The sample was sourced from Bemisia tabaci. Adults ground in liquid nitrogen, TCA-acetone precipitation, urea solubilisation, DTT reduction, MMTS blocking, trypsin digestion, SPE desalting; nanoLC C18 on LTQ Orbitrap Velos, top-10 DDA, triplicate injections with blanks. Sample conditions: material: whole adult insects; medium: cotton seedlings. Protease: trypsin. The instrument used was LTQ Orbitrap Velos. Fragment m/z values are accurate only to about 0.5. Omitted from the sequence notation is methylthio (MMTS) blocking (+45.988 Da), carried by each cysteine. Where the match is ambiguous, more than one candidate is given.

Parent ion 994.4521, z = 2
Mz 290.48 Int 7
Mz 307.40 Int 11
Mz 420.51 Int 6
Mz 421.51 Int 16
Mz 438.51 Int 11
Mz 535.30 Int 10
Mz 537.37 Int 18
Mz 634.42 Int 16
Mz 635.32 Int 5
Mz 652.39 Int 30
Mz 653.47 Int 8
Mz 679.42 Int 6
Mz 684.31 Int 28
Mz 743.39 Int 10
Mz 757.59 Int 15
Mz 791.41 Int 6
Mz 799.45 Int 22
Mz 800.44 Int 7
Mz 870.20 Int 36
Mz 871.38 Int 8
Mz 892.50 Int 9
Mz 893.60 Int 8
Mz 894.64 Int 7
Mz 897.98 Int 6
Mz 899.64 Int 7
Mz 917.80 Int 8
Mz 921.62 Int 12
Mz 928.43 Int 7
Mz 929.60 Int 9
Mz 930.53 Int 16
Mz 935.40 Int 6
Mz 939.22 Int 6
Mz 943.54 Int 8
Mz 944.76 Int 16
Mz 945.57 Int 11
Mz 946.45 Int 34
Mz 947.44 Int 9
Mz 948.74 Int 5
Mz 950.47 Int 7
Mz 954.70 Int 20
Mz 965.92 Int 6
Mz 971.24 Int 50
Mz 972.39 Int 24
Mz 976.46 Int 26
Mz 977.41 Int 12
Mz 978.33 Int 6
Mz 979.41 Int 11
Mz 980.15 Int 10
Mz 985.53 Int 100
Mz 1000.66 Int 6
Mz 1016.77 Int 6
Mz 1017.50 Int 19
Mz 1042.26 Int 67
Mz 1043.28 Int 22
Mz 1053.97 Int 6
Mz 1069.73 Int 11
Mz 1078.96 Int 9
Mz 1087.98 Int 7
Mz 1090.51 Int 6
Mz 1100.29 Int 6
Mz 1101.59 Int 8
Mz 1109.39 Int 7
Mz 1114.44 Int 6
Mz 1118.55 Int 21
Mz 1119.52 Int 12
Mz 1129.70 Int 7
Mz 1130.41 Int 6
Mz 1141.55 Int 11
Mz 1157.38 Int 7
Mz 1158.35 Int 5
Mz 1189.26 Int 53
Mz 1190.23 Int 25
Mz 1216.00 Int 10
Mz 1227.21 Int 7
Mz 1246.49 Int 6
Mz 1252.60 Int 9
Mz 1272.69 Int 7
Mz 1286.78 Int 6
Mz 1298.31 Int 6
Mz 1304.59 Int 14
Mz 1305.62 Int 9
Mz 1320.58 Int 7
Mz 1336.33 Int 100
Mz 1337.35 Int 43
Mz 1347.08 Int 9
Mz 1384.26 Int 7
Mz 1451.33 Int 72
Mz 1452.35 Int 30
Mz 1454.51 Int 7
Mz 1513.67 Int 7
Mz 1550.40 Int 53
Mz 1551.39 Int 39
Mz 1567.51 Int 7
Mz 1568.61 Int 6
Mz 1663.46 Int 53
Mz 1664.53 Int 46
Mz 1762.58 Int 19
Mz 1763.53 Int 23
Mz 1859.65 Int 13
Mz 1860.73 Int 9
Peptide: KPVIVDFFATWCNPCR (confident, 99%)
Mods: only the fixed ones
Chemical formula: C90H134N22O21S4
Theoretical neutral mass: 1986.8977 Da
Precursor error: -4.0 ppm
Protein match: Thioredoxin domain-containing protein (BEMITA_LOCUS9605, A0A9P0AHP4)
Protein positions: 49-64
Species: Bemisia tabaci
Neutral mass: 1986.890 Da
Stretches of unproven order: P14-R16
Identified fragments: y10 = 1336.33, prec-H2O 2+ = 985.53, y11 = 1451.33, y8 = 1042.26, y9 = 1189.26, y12 = 1550.40, y13 = 1663.46, y7 = 971.24, y13 isotope = 1664.53, y10 isotope = 1337.35, y12 isotope = 1551.39, y6 = 870.20, b8 = 946.45, y11 isotope = 1452.35, b6 = 652.39, y5 = 684.31, y9 isotope = 1190.23, y7 isotope = 972.39, y14 isotope = 1763.53, y8 isotope = 1043.28, b7 = 799.45, b10 = 1118.55, y14 = 1762.58, b9 = 1017.50, b5 = 537.37, b6-H2O = 634.42, y15 2+ = 930.53, b11 = 1304.59, y15 = 1859.65, b10 isotope = 1119.52, y4 = 535.30, b8 isotope = 947.44, y15 isotope = 1860.73, b11 isotope = 1305.62, y6 isotope = 871.38, b10-NH3 = 1101.59, b6 isotope = 653.47, b13 = 1567.51, b8-H2O = 928.43, b7 isotope = 800.44, b13 isotope = 1568.61, a10 = 1090.51, b11-H2O = 1286.78